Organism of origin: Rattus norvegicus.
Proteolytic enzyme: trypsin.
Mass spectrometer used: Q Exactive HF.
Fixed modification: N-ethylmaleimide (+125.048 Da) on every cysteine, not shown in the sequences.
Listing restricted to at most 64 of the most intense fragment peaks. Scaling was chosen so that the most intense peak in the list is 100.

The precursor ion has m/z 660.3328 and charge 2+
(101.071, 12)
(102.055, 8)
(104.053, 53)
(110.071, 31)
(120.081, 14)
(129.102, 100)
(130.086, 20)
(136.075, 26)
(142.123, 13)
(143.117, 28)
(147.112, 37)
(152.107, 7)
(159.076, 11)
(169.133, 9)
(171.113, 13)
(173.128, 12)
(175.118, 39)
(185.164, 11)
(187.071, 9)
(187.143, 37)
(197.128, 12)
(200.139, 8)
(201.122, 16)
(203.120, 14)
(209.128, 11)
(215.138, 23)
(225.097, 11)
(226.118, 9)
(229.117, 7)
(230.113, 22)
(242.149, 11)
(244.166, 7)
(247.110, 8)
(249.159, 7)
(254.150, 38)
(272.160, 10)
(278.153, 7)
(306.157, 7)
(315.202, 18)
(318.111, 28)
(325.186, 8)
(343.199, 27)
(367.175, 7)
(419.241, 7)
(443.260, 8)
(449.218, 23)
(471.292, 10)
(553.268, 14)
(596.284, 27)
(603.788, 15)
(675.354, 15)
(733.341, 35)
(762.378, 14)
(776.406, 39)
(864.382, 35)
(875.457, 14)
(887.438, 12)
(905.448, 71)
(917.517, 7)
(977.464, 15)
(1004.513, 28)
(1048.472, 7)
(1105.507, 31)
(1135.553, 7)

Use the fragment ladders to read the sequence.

Taking the precursor at m/z 660.3328 with its charge of 2+, we get a neutral mass of 1318.651 Da.

The y series goes from the C-terminus, and its starting value is water plus a proton (19.018):
y1 147.112: +128.094 = K
y2 278.153: +131.041 = M
y4 449.218: +171.065 = a gap that could be G + N
y5 596.284: +147.066 = F
y6 733.341: +137.057 = H
y7 864.382: +131.041 = M
y8 977.464: +113.082 = L/I
MH+ - last y ion: 342.19 = a gap that could be R + W

Stepping through the b ions from the N-terminus, beginning from a proton (1.007):
b2 215.138: +214.131 = a gap that could be L/I + T
b3 272.160: +57.022 = G
b4 343.199: +71.039 = A

That gives (214.131 Da)GALMHF(171.065 Da)MK; these steps do not settle the rest. I and L are not distinguished.

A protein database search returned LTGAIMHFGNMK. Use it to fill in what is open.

Gap 214.131 -> LT (214.132)
Gap 171.065 -> GN (171.064)
Its calculated mass is 1318.653 Da, and the precursor gives 1318.651.

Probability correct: 99%
Matched peaks: 104.05 [M immonium], 110.07 [H immonium], 120.08 [F immonium], 129.10 [y1-H2O], 130.09 [y1-NH3], 147.11 [y1], 159.08 [internal-TG], 187.14 [a2], 197.13 [b2-H2O], 215.14 [b2], 230.11 [internal-TGA], 242.15 [internal-GAI], 244.17 [a3], 254.15 [b3-H2O], 272.16 [b3], 278.15 [y2], 315.20 [a4], 325.19 [b4-H2O], 343.20 [b4], 367.18 [y6^2], 449.22 [y4], 553.27 [y10^2], 596.28 [y5], 603.79 [y11^2], 733.34 [y6], 864.38 [y7], 977.46 [y8]